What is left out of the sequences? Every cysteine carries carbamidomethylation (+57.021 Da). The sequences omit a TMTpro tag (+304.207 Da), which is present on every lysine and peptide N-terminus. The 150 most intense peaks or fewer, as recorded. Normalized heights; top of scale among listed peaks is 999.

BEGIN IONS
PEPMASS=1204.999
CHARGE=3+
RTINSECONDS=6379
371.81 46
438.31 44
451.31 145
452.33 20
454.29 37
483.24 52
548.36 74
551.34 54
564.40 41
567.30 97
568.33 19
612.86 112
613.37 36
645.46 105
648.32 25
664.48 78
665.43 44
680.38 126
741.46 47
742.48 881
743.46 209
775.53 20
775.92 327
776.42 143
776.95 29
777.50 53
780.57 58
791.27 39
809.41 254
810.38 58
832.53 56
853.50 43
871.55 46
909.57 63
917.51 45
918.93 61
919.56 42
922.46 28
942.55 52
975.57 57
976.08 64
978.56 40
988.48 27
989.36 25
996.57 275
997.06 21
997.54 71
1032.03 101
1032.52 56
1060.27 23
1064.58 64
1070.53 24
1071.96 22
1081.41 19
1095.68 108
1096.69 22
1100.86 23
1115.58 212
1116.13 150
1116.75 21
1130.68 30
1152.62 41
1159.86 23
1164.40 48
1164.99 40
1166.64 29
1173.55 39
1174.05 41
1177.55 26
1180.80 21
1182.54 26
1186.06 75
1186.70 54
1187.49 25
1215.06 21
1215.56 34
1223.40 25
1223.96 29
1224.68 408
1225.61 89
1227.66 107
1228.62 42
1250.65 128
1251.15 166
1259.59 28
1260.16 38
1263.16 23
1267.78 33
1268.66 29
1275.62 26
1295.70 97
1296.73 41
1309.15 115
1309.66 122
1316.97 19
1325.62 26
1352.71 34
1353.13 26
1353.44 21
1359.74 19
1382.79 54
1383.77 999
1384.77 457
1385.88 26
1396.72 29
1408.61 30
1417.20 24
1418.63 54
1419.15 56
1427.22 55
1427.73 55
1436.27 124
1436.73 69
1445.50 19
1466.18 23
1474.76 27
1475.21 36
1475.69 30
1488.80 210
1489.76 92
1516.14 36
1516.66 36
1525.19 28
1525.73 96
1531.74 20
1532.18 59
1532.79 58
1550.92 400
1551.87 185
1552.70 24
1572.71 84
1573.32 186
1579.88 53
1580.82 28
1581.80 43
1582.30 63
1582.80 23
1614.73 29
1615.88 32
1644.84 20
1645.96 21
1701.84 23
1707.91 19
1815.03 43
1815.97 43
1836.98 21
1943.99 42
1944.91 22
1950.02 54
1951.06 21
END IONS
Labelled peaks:
1383.77 → b10
742.48 → y4
1384.77 → b10 isotope
1224.68 → y10
1550.92 → y14
775.92 → y14++
996.57 → y7-NH3
1115.58 → y20++
743.46 → y4 isotope
1551.87 → y14 isotope
451.31 → y1
1436.27 → b26++
612.86 → y10++
1227.66 → b8
645.46 → y3
1032.03 → b16++
1295.70 → y11
1225.61 → y10 isotope
1572.71 → b29-H2O++
548.36 → y2
1064.58 → b7
1532.79 → y14-H2O
975.57 → b15++
832.53 → y15++
1950.02 → b15
1579.88 → b12
942.55 → y6
871.55 → y5
917.51 → b6
853.50 → y5-H2O
1228.62 → b8 isotope
1296.73 → y11 isotope
1396.72 → y12
1580.82 → b12 isotope
1070.53 → y8
1951.06 → b15 isotope
1836.98 → b14
452.33 → y1 isotope
1707.91 → b13
Best match: LAELADFYGVPVQELLPGTAPGGAAEPPPK, secure, 99%
Modified residues: only the fixed ones | Formula: C155[13C]14H264N34[15N]4O48 | Calculated monoisotopic mass: 3611.9736 Da | Share of listed intensity explained: 53% | Bonds covered: 19 of 29 | Protein match: Transcriptional Regulator BldD (KY5_1272, A0A291Q3F1) | Protein positions: 63-92 | Taxon: Streptomyces formicae

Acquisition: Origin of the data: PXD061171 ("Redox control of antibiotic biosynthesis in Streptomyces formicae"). Sample origin: Streptomyces formicae. Conditions of this sample: material: whole-cell biomass; medium: SFM agar; time: 5 days growth. Digested with trypsin. Recorded with CID fragmentation (instrument: Orbitrap Eclipse). Expect fragment mass errors of up to 0.5 m/z.